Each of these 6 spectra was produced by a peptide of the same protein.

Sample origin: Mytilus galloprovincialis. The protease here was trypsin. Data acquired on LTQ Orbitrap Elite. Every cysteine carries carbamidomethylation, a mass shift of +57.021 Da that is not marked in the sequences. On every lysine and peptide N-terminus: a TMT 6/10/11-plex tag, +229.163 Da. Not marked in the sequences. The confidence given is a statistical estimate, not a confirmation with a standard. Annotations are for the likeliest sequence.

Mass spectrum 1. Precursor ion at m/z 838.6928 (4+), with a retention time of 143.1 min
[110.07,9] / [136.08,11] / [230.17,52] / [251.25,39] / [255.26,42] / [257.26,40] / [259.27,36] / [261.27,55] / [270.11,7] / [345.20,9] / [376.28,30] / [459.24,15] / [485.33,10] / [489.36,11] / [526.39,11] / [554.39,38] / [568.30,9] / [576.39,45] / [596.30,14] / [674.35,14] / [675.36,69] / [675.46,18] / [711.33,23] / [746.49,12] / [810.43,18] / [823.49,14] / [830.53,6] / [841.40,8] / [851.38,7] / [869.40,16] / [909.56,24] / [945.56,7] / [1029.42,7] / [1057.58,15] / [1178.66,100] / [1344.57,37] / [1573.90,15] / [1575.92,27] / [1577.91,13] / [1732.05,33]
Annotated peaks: 376.28 = y1 +K, 489.36 = y2 +I, 576.39 = y3 +S, 675.46 = y4 +V, 746.49 = y5 +A, 909.56 = y6 +Y, 1178.66 = y9 +PGD, 1732.05 = y12 +PVK, 345.20 = b1 +D, 459.24 = b2 +N, 596.30 = b3 +H, 711.33 = b4 +D, 869.40 = b6 +GT, 1344.57 = b10, 851.38 = b6-H2O, 568.30 = a3, 841.40 = a6, 270.11 = PGD internal, 554.39 = PVK internal, 823.49 = PVKPGD internal, 110.07 = imm. H, 136.08 = imm. Y, 230.17 = tag ion
Best match: DNHDGTCTVDYLPVKPGDYAVSIK - 0.99

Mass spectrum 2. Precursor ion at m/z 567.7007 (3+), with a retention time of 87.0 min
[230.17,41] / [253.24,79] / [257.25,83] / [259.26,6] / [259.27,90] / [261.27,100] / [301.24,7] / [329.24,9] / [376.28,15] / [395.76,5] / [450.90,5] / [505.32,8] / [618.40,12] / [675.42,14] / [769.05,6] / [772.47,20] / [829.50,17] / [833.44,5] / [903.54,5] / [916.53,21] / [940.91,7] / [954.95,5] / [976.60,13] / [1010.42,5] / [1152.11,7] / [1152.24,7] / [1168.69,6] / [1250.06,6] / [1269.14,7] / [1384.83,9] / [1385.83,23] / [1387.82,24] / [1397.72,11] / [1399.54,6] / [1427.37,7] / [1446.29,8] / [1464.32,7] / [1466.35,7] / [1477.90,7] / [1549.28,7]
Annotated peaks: 376.28 = y1 +K, 505.32 = y2 +E, 618.40 = y3 +L, 675.42 = y4 +G, 772.47 = y5 +P, 829.50 = y6 +G, 916.53 = y7 +S, 329.24 = b1 +V, 301.24 = a1, 230.17 = tag ion
Best match: VKVSGPGLEK - 0.99

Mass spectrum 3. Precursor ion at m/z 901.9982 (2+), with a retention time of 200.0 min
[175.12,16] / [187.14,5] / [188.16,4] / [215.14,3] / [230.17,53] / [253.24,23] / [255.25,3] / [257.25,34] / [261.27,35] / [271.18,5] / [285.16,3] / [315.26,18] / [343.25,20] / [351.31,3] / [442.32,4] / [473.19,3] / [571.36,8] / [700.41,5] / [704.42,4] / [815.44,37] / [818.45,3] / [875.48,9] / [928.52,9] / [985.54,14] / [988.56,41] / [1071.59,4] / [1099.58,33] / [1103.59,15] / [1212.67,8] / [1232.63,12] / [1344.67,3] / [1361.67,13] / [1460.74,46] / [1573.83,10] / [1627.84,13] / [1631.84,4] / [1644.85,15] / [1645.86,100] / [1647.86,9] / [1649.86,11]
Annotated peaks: 175.12 = y1 +R, 704.42 = y6, 818.45 = y7 +N, 875.48 = y8 +G, 988.56 = y9 +I, 1103.59 = y10 +D, 1232.63 = y11 +E, 1361.67 = y12 +E, 1460.74 = y13 +V, 343.25 = b1 +I, 442.32 = b2 +V, 571.36 = b3 +E, 700.41 = b4 +E, 815.44 = b5 +D, 928.52 = b6 +I, 985.54 = b7 +G, 1099.58 = b8 +N, 1212.67 = b9 +L, 271.18 = y2-NH3, 315.26 = a1, 1071.59 = a8, 187.14 = TI-CO internal, 215.14 = TI internal, 285.16 = IGN internal, 473.19 = VEED internal, 230.17 = tag ion
Best match: IVEEDIGNLMATIR - 0.99

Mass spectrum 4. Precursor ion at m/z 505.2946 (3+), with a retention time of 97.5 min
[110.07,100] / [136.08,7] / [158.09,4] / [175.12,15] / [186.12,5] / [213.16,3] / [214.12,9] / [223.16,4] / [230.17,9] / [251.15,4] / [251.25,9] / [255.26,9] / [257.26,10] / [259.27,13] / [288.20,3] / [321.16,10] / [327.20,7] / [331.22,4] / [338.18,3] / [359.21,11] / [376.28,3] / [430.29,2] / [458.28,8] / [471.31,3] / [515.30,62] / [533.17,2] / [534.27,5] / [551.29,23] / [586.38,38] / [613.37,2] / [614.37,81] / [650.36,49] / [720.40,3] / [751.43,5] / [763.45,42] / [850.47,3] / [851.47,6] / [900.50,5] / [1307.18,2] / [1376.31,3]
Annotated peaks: 175.12 = y1 +R, 338.18 = y2 +Y, 551.29 = y4 +NV, 650.36 = y5 +V, 763.45 = y6 +L, 900.50 = y7 +H, 359.21 = b1 +E, 458.28 = b2 +V, 515.30 = b3 +G, 614.37 = b4 +V, 751.43 = b5 +H, 158.09 = y1-NH3, 321.16 = y2-NH3, 534.27 = y4-NH3, 331.22 = a1, 430.29 = a2, 586.38 = a4, 186.12 = VN-CO internal, 213.16 = LV internal, 214.12 = VN internal, 223.16 = HL-CO internal, 251.15 = HL internal, 327.20 = LVN internal, 110.07 = imm. H, 136.08 = imm. Y, 230.17 = tag ion
Best match: EVGVHLVNVYR - 0.99

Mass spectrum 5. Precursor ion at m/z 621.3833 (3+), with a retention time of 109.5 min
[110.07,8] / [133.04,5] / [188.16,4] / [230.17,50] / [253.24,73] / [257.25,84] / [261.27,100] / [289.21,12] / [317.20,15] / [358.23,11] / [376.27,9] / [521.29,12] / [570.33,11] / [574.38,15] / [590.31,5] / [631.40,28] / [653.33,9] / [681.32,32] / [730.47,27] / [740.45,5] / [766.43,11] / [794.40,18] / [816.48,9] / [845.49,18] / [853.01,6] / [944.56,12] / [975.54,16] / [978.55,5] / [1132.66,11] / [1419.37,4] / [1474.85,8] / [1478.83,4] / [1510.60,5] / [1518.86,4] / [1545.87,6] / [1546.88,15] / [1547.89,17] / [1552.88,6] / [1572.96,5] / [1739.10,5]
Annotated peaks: 376.27 = y1 +K, 574.38 = y3 +PT, 631.40 = y4 +G, 730.47 = y5 +V, 845.49 = y6 +D, 944.56 = y7 +V, 317.20 = b1 +S, 289.21 = a1, 816.48 = PFKVD internal, 230.17 = tag ion
Best match: SPFKVDVGPTK - 0.99

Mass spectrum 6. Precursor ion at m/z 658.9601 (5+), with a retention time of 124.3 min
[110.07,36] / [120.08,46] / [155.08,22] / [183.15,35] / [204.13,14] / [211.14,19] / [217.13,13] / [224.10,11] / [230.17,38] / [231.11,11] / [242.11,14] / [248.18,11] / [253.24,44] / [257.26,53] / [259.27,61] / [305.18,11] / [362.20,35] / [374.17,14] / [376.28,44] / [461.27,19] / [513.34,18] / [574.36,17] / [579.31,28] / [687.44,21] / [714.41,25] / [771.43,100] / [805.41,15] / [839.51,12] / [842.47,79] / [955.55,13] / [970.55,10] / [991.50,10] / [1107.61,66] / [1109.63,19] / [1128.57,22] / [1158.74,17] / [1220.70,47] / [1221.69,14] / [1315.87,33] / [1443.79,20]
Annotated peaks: 376.28 = y1 +K, 513.34 = y2 +H, 714.41 = y5 +GGS, 771.43 = y6 +G, 842.47 = y7 +A, 955.55 = y8 +I, 1109.63 = y10 +GP, 839.51 = b3 +HKD, 970.55 = b4 +M, 1107.61 = b5 +H, 1220.70 = b6 +I, 1443.79 = b9-H2O, 155.08 = PG internal, 183.15 = IP-CO internal, 211.14 = IP internal, 224.10 = PGS-H2O internal, 242.11 = PGS internal, 374.17 = PFE internal, 110.07 = imm. H, 120.08 = imm. F, 230.17 = tag ion
Best match: HKDMHIPGSPFEFTVGPIAGGGSHK - 0.99

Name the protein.
Calponin-homology (CH) domain-containing protein (MGAL_10B092334B, A0A8B6CEG0).